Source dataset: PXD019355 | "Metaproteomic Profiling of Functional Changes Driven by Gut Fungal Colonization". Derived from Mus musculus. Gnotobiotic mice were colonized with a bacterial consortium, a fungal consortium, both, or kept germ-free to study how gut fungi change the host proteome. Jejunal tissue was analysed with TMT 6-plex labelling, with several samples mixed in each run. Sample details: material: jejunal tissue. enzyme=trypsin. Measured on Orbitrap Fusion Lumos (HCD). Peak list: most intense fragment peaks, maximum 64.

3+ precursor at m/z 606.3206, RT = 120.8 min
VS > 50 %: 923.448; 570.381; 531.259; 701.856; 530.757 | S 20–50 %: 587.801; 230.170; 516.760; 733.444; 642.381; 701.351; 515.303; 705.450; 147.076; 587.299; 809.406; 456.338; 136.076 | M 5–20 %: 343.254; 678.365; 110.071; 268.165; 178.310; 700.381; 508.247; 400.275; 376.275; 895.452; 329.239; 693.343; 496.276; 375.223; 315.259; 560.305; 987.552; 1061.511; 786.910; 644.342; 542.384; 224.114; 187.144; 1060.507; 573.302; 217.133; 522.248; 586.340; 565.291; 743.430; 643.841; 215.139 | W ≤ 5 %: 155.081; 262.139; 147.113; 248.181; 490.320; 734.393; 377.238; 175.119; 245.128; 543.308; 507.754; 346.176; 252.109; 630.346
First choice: (tmt)-VADYMNHLIDIGVAG
Match confidence: 99%
Lower-ranked matches: none close
Modified residues: a TMT 6/10/11-plex tag on the N-terminus
Chemical formula: C78[13C]4H130N19[15N]O24S
Error: +0.4 ppm
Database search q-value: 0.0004
Peptide ends: one end was not made by the enzyme
Order taken from the database: I11-V13, A14-G15
Interpreted peaks:
147.076: y2
329.239: b1
400.275: b2
515.303: b3
678.365: b4
809.406: b5
923.448: b6
1060.507: b7
530.757: b7++
587.299: b8++
643.841: b9++
701.351: b10++
522.248: b7-NH3++
895.452: a6
110.071: immonium H
136.076: immonium Y
230.170: whole tag
531.259: b7++ M+1
587.801: b8++ M+1
644.342: b9++ M+1
1061.511: b7 M+1